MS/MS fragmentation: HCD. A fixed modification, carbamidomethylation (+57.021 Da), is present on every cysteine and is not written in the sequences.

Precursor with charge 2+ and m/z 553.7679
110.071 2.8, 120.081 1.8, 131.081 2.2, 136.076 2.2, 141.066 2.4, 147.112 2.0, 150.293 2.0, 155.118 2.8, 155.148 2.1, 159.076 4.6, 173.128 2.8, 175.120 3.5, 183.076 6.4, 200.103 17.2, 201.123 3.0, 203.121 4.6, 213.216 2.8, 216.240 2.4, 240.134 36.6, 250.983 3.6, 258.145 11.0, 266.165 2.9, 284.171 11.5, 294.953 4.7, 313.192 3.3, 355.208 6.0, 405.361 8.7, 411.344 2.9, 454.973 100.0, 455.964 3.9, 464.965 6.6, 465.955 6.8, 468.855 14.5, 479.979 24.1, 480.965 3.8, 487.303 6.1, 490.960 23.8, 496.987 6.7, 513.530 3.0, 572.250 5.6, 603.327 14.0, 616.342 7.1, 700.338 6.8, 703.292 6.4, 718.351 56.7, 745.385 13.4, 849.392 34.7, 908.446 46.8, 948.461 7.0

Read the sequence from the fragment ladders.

The uncharged mass of the precursor at m/z 553.7679 (2+) is 1105.521 Da.

The y series goes from the C-terminus, and its starting value is water plus a proton (19.018):
y1 147.112: +128.094 = K
y2 284.171: +137.059 = H
y3 355.208: +71.037 = A
y5 603.327: +248.119 = a gap that could be F + T
y6 718.351: +115.024 = a gap consistent with D
y7 849.392: +131.041 = M
y8 948.461: +99.069 = V
From the end of the y ladder to the whole peptide (MH+): 158.07 = a gap that could be A + S, or G + T

The b series is read from the N-terminus and starts from a proton (1.007):
b2 159.076: +158.069 = a gap that could be A + S, or G + T
b3 258.145: +99.069 = V

So far the sequence reads <gap 158.069>VM<gap 115.024><gap 248.119>AHK, with masses in place of the unread parts.

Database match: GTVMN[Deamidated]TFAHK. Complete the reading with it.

GT accounts for the 158.069 gap (calc. 158.069).
N[Deamidated] accounts for the 115.024 gap (calc. 115.027).
TF accounts for the 248.119 gap (calc. 248.116).
Peptide mass: 1105.523 Da (calculated).

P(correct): 99%
Labelled peaks:
m/z 147.112: y1
m/z 284.171: y2
m/z 355.208: y3
m/z 603.327: y5
m/z 718.351: y6
m/z 849.392: y7
m/z 948.461: y8
m/z 159.076: b2
m/z 258.145: b3
m/z 700.338: y6-H2O
m/z 141.066: b2-H2O
m/z 240.134: b3-H2O
m/z 131.081: a2
m/z 110.071: immonium H
m/z 120.081: immonium F